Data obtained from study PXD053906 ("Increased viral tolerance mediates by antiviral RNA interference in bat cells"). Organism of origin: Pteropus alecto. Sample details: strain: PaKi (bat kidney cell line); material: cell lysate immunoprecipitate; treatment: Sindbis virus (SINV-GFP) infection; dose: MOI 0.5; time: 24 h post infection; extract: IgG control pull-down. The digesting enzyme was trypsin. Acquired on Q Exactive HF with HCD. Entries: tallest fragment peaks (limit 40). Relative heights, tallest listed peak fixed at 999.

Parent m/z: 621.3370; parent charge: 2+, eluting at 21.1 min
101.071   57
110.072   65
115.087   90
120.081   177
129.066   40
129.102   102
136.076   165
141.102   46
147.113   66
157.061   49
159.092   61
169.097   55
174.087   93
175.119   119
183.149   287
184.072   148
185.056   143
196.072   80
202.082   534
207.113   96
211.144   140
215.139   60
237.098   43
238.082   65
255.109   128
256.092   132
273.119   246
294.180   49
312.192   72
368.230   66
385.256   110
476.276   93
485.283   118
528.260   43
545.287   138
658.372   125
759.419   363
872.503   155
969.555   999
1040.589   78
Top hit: NSAPLTLC(cam)PLR
Conf.: 99%
Modifications: carbamidomethylation on C8 | Molecular formula: C53H92N16O16S | Theoretical neutral mass: 1240.6598 Da | Precursor mass error: -0.3 ppm | Cleavages seen: 8 of 10 | Protein match: E3 ubiquitin-protein ligase TRIM21 (PAL_GLEAN10000640, L5L2E9) | Taxon: Pteropus alecto | Measured neutral mass: 1240.659 Da | Order not fixed by the main ion series: N1-S2, P9-L10
Fragment assignments: {"969.555": "y8+", "202.082": "b2+", "759.419": "y6+", "183.149": "int(PL-CO)", "273.119": "b3+", "872.503": "y7+", "184.072": "b2-H2O+", "185.056": "b2-NH3+", "211.144": "int(PL)", "545.287": "y4+", "256.092": "b3-NH3+", "255.109": "b3-H2O+", "658.372": "y5+", "175.119": "y1+", "485.283": "y8++", "385.256": "y3+", "476.276": "y8-H2O++", "174.087": "a2+", "1040.589": "y9+", "312.192": "int(PLT)", "368.230": "y3-NH3+", "215.139": "int(LT)", "169.097": "int(AP)", "294.180": "int(PLT-H2O)", "141.102": "int(AP-CO)", "528.260": "y4-NH3+"}